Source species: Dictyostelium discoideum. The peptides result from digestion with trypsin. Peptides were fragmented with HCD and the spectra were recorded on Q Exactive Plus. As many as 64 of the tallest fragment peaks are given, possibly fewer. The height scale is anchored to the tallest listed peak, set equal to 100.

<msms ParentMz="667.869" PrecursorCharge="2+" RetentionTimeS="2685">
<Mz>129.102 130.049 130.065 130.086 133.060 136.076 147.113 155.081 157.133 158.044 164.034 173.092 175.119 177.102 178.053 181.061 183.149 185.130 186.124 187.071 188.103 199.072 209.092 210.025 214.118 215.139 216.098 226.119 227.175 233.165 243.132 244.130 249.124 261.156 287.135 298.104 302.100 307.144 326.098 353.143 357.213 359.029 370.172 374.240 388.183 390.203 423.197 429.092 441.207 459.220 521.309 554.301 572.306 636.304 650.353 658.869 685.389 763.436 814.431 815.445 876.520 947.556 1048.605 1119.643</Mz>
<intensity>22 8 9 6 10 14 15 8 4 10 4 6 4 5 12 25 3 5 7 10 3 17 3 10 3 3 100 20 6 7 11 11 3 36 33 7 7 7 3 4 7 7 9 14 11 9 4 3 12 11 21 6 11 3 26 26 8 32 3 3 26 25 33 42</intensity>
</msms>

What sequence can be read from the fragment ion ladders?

Converting the precursor at m/z 667.869 (2+) to neutral mass gives 1333.723 Da.

y series read C-terminus first; origin at water plus a proton (19.018):
y1 147.113: +128.095 = K
y2 261.156: +114.043 = N
y3 374.240: +113.084 = L/I
y4 521.309: +147.069 = F
y5 650.353: +129.044 = E
y6 763.436: +113.083 = L/I
y7 876.520: +113.084 = L/I
y8 947.556: +71.036 = A
y9 1048.605: +101.049 = T
y10 1119.643: +71.038 = A
End of the y ladder to MH+: 215.09 = a gap consistent with N + T, or Q + S

b series, reading in from the N-terminus, initial value a proton (1.007):
b2 216.098: +215.091 = a gap consistent with N + T, or Q + S
b3 287.135: +71.037 = A
b4 388.183: +101.048 = T
b5 459.220: +71.037 = A
b6 572.306: +113.086 = L/I
b7 685.389: +113.083 = L/I
b8 814.431: +129.042 = E

Putting the steps together: <gap 215.091>ATALLEFLNK. This is not a full sequence. Read L as L or I.

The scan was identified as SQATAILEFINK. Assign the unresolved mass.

The gap of 215.091 is SQ, calculated 215.091.
Peptide mass: 1333.724 Da (calculated).

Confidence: 99%
Assigned peaks: 216.098 -> b2; 1119.643 -> y10; 261.156 -> y2; 287.135 -> b3; 1048.605 -> y9; 763.436 -> y6; 650.353 -> y5; 876.520 -> y7; 658.869 -> p-H2O(2+); 947.556 -> y8; 129.102 -> y1-H2O; 521.309 -> y4; 199.072 -> b2-NH3; 147.113 -> y1; 374.240 -> y3; 441.207 -> b5-H2O; 459.220 -> b5; 572.306 -> b6; 388.183 -> b4; 244.130 -> y2-NH3; 390.203 -> int(LEF); 370.172 -> b4-H2O; 685.389 -> b7; 155.081 -> int(AT-H2O); 357.213 -> y3-NH3; 173.092 -> int(AT); 130.086 -> y1-NH3; 227.175 -> int(IL); 185.130 -> int(AI); 157.133 -> int(AI-CO); 188.103 -> a2; 814.431 -> b8